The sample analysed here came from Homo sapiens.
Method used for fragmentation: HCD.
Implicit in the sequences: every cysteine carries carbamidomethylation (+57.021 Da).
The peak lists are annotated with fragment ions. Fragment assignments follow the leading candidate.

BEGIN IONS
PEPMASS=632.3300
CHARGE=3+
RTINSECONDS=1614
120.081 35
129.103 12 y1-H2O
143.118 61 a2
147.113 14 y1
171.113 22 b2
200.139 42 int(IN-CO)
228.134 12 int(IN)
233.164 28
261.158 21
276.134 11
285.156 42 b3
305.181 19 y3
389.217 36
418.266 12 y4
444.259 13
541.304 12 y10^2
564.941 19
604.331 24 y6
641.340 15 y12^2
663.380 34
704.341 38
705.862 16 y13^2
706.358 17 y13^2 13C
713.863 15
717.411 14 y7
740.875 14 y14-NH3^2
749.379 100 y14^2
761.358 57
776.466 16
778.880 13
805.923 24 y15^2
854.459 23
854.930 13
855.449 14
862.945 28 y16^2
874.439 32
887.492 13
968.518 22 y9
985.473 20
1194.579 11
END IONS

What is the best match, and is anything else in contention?
GINISEEALNHLGEIGTK (prob. 99%)

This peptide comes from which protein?
RuvB-like 1 (RUVBL1, Q9Y265), residues 383 to 400.